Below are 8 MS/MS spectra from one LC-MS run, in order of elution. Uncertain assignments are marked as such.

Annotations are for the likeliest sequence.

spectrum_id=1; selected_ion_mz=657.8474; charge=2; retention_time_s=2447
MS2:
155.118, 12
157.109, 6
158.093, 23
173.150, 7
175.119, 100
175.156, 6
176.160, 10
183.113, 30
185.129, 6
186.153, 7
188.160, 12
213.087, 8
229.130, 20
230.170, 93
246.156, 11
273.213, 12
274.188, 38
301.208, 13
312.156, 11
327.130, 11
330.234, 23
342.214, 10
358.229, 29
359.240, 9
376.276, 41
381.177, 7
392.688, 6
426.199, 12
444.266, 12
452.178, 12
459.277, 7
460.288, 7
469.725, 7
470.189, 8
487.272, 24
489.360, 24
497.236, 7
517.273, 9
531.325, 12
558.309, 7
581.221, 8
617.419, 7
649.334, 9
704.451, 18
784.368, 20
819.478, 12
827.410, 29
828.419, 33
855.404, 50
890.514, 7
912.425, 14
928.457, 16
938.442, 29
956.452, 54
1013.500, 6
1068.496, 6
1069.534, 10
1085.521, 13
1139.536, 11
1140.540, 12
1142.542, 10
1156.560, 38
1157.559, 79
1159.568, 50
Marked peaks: y1-18 = 157.109 | y1-17 = 158.093 | y1 = 175.119 | y2-17 = 229.130 | tag ion = 230.170 | y2 = 246.156 | a1 = 330.234 | y3-17 = 342.214 | b1 = 358.229 | y3 = 359.240 | a2 = 459.277 | y4 = 460.288 | b2 = 487.272 | y5 = 531.325 | b3 = 558.309 | precursor-17^2 = 649.334 | b5 = 784.368 | a6 = 827.410 | y8 = 828.419 | b6 = 855.404 | a7 = 928.457 | b7-18 = 938.442 | b7 = 956.452 | b8 = 1069.534
Best match: [TMT6plex]-QEAD[Dehydrated]EATLAR, 0.60; or [TMT6plex]-QEADE[Dehydrated]ATLAR, 0.25
Localization is not certain.
Protein: Glial fibrillary acidic protein (Gfap, P03995)
Taxon: Mus musculus
Precursor neutral mass: 1313.680 Da

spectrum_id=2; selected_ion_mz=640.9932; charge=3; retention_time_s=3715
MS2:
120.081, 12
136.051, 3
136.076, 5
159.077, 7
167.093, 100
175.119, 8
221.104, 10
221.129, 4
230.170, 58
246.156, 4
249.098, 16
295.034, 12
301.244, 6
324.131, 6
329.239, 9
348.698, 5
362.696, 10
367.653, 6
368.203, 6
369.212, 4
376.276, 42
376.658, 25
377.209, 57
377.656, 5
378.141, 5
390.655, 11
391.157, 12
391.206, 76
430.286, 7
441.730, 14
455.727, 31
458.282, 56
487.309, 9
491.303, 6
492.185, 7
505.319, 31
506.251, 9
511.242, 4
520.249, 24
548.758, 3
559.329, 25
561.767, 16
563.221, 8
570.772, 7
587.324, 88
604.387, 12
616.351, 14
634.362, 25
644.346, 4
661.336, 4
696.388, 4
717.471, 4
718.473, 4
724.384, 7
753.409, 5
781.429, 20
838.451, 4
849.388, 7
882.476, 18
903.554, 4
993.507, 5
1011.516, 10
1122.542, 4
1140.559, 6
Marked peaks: imm(F) = 120.081 | tag ion = 230.170 | a1 = 301.244 | internal-EH[Carbamidomethyl] = 324.131 | b1 = 329.239 | y1 = 376.276 | b4^2 = 391.206 | a2 = 430.286 | b5^2 = 455.727 | b2 = 458.282 | y2-18 = 487.309 | y2 = 505.319 | b6-18^2 = 511.242 | b6^2 = 520.249 | a3 = 559.329 | b7-18^2 = 561.767 | b7^2 = 570.772 | b3 = 587.324 | y3-18 = 616.351 | y3 = 634.362 | y4 = 781.429 | y5 = 882.476 | y6-18 = 993.507 | y6 = 1011.516
Best match: [TMT6plex]-VEEH[Carbamidomethyl]EETFEEK[TMT6plex], 0.55; or [TMT6plex]-VEEHE[Carbamidomethyl]ETFEEK[TMT6plex], 0.20
Localization is not certain.
Precursor neutral mass: 1919.958 Da

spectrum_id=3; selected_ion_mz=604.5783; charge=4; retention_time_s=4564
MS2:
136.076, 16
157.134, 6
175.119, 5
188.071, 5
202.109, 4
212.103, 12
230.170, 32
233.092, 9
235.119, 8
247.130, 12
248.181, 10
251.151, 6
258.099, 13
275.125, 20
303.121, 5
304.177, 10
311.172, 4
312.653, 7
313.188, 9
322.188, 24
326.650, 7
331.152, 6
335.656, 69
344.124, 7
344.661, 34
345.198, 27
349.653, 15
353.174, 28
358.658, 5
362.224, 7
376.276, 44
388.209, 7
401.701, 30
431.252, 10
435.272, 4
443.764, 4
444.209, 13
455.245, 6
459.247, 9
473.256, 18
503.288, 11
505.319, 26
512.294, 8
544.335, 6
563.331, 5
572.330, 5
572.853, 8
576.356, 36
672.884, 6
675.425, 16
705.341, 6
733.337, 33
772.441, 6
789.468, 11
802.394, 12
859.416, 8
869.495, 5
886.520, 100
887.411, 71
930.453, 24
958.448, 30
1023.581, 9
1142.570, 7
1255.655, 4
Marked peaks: imm(Y) = 136.076 | internal-PN = 212.103 | tag ion = 230.170 | internal-HP = 235.119 | internal-HH-28 = 247.130 | internal-IH = 251.151 | internal-HH = 275.125 | internal-PNV = 311.172 | internal-GAIA = 313.188 | internal-AIH = 322.188 | b1 = 345.198 | y1 = 376.276 | internal-IHH = 388.209 | internal-IAIH = 435.272 | y6^2 = 443.764 | b2-18 = 455.245 | internal-AIHH = 459.247 | b2 = 473.256 | y7-18^2 = 503.288 | y2 = 505.319 | y7^2 = 512.294 | y3 = 576.356 | y10^2 = 672.884 | y4 = 675.425 | a4 = 705.341 | b4 = 733.337 | y5-17 = 772.441 | y5 = 789.468 | a6 = 859.416 | y6-17 = 869.495 | y6 = 886.520 | b6 = 887.411 | a7 = 930.453 | b7 = 958.448 | y7 = 1023.581 | b9 = 1142.570 | b10 = 1255.655
Best match: [TMT6plex]-DQN[Ammonia-loss]YPGAIAIHHPNVAEK[TMT6plex], 0.70
Precursor neutral mass: 2414.284 Da

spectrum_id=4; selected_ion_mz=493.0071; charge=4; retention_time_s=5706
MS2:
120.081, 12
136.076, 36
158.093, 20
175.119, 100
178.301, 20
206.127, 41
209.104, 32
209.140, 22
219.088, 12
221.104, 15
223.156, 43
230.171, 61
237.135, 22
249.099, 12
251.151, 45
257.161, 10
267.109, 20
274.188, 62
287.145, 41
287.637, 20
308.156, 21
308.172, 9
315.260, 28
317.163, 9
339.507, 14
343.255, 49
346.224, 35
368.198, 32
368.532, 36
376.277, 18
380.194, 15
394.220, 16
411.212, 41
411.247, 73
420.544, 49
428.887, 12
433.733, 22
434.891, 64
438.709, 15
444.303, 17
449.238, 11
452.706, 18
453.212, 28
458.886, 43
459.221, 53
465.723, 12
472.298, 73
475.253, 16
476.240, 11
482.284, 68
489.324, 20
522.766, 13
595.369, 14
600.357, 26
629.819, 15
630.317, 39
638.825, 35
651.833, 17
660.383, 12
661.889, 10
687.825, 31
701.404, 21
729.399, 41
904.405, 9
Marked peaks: y1-17 = 158.093 | y1 = 175.119 | y3^2 = 206.127 | tag ion = 230.171 | y2-17 = 257.161 | y2 = 274.188 | internal-AHV = 308.172 | a1 = 315.260 | b1 = 343.255 | y3-17 = 394.220 | y3 = 411.247 | a2 = 444.303 | b5^2 = 452.706 | b2 = 472.298 | y4 = 482.284 | y5 = 595.369 | b3 = 600.357 | b8^2 = 630.317 | b9^2 = 687.825 | b5 = 904.405
Best match: [TMT6plex]-LEQEHLLEDIAHVR, carrying a calcium ion in place of two protons (+37.947 Da) at an undetermined site, 0.90
Protein: Neurofilament heavy polypeptide (Nefh, P19246)
Taxon: Mus musculus
Precursor neutral mass: 1967.999 Da

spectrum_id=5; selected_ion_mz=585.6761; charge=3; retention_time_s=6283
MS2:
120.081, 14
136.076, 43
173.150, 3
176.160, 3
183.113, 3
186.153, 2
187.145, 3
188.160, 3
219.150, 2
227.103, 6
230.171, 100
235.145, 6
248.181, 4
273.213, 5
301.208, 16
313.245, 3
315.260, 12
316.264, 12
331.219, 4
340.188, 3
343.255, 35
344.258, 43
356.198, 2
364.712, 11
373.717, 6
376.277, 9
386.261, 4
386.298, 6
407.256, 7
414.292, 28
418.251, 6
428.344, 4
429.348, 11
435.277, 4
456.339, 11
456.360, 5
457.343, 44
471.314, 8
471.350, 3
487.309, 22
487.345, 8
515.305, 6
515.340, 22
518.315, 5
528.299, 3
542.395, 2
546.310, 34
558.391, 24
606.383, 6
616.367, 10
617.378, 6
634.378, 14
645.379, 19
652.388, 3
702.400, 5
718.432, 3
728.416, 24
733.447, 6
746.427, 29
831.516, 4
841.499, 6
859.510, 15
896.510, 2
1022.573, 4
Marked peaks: imm(F) = 120.081 | imm(Y) = 136.076 | tag ion = 230.171 | b1 = 331.219 | y1 = 376.277 | b2 = 418.251 | y2 = 487.309 | a3 = 518.315 | b3-18 = 528.299 | b3 = 546.310 | y3-18 = 616.367 | y3 = 634.378 | b4 = 645.379 | a5 = 718.432 | b5-18 = 728.416 | y4 = 733.447 | b5 = 746.427 | a6 = 831.516 | b6-18 = 841.499 | b6 = 859.510 | y5 = 896.510 | b7 = 1022.573
Best match: [TMT6plex]-TSQVTLYVFE[Dehydrated]K[TMT6plex], 0.90
Chemical formula: C77[13C]8H133N15[15N]2O22
Error: +2.5 ppm
Cleavages seen: 10 of 10
Protein: Myelin protein P0 (Mpz, P27573)
Taxon: Mus musculus
Precursor neutral mass: 1754.006 Da

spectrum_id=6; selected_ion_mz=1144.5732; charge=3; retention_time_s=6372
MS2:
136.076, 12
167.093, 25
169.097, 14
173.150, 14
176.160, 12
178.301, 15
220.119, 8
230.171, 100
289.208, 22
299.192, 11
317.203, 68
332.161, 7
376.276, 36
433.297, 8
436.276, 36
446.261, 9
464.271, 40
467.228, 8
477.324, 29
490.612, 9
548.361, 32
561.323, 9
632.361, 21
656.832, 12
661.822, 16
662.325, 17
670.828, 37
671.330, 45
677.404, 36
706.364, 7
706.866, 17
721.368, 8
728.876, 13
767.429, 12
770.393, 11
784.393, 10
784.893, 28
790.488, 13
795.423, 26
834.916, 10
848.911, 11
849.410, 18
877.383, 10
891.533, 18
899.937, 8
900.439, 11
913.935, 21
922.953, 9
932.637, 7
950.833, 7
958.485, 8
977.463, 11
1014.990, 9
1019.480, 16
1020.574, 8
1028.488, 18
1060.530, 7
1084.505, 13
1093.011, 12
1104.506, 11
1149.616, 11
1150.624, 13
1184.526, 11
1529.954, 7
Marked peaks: imm(Y) = 136.076 | internal-PA = 169.097 | tag ion = 230.171 | a1 = 289.208 | b1 = 317.203 | internal-PAY = 332.161 | y1 = 376.276 | a2 = 436.276 | b2-18 = 446.261 | b2 = 464.271 | y2 = 477.324 | y3 = 548.361 | b3 = 561.323 | b4 = 632.361 | b9-18^2 = 661.822 | b9-18^2+i = 662.325 | b9^2 = 670.828 | b9^2+i = 671.330 | y4 = 677.404 | a5 = 767.429 | b11^2 = 784.393 | y5 = 790.488 | b5 = 795.423 | b12^2 = 848.911 | b12^2+i = 849.410 | y6 = 891.533 | b6 = 958.485 | b14^2 = 977.463 | b15-17^2 = 1019.480 | y7 = 1020.574 | y8 = 1149.616 | y8+i = 1150.624
Best match: [TMT6plex]-SFPAYYTSH[Carbamidomethyl]VQEEQTEVEETIEATK[TMT6plex], 0.70
Precursor neutral mass: 3430.698 Da

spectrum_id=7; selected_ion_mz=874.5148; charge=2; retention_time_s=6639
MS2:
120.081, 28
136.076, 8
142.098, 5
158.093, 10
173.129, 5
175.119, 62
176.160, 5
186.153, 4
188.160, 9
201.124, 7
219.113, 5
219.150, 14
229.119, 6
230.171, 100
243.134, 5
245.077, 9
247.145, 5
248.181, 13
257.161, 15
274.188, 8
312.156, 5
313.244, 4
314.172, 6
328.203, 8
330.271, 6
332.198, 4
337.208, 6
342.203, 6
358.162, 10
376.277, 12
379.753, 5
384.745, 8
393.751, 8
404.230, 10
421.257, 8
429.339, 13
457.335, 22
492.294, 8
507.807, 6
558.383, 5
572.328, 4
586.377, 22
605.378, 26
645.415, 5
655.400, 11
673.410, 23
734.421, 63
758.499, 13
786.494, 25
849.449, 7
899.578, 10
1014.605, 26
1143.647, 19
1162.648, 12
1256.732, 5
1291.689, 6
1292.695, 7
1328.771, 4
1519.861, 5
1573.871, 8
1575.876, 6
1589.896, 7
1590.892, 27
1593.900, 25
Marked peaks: imm(F) = 120.081 | y1-17 = 158.093 | internal-SL-28 = 173.129 | y1 = 175.119 | internal-SL = 201.124 | internal-AF = 219.113 | internal-FV-28 = 219.150 | internal-VE = 229.119 | tag ion = 230.171 | internal-EL = 243.134 | internal-DE = 245.077 | internal-FV = 247.145 | y2-17 = 257.161 | y2 = 274.188 | internal-ELA = 314.172 | a1 = 330.271 | internal-LAF = 332.198 | internal-LLD = 342.203 | internal-LDE = 358.162 | y3-17 = 404.230 | y3 = 421.257 | a2 = 429.339 | b2 = 457.335 | y4 = 492.294 | b7^2 = 507.807 | a3 = 558.383 | b8^2 = 572.328 | b3 = 586.377 | y5 = 605.378 | a4 = 645.415 | b4-18 = 655.400 | b4 = 673.410 | y6 = 734.421 | a5 = 758.499 | b5 = 786.494 | y7 = 849.449 | b6 = 899.578 | b7 = 1014.605 | b8 = 1143.647 | y10 = 1162.648 | b9 = 1256.732 | y11 = 1291.689 | y11+i = 1292.695
Best match: [TMT6plex]-KVESLLDELAFVR, 0.55; or K[TMT6plex]VESLLDELAFVR, 0.40
Localization is not certain.
Protein: Alpha-internexin (Ina, P46660)
Taxon: Mus musculus
Precursor neutral mass: 1747.015 Da

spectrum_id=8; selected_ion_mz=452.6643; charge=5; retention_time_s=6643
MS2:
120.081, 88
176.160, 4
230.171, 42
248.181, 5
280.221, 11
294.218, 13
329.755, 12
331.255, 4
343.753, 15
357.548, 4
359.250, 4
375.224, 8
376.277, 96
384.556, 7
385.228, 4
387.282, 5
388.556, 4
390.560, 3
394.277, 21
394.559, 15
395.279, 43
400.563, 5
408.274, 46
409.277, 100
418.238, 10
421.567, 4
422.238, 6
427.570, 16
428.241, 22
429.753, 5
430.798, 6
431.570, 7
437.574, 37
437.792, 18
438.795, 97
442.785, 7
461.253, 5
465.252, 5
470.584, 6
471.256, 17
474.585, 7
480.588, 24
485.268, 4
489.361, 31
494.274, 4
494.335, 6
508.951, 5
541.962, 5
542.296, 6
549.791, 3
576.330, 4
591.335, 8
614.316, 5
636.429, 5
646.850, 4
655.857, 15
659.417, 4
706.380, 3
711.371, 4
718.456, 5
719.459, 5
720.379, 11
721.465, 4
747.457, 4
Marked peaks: imm(F) = 120.081 | tag ion = 230.171 | b1^2 = 294.218 | b2^2 = 343.753 | y1-17 = 359.250 | y1 = 376.277 | b3^2 = 408.274 | b4-18^2 = 442.785 | y2 = 489.361 | y7-18^2 = 549.791 | y8-17^2 = 614.316 | y3 = 636.429 | b7-18^2 = 646.850 | b7^2 = 655.857 | b8-18^2 = 711.371 | b8^2 = 720.379
Best match: [TMT6plex]-K[TMT6plex]VESLQEEIAFLK[TMT6plex] plus a calcium ion in place of two protons (+37.947 Da), site not determined, 0.90
Protein: Vimentin (Vim, P20152)
Taxon: Mus musculus
Precursor neutral mass: 2258.285 Da

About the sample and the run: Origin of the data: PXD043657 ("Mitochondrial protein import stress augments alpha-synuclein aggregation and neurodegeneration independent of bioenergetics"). Sampled organism(s): Mus musculus. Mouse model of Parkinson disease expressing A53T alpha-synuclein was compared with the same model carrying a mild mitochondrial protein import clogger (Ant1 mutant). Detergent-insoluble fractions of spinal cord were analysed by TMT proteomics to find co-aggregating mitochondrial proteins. Sample details: material: spinal cord, Triton X-100 insoluble fraction; extract: 0.5% Triton X-100 insoluble fraction. The peptides come from proteins digested with trypsin. What were the spectra measured on? Orbitrap Fusion Lumos.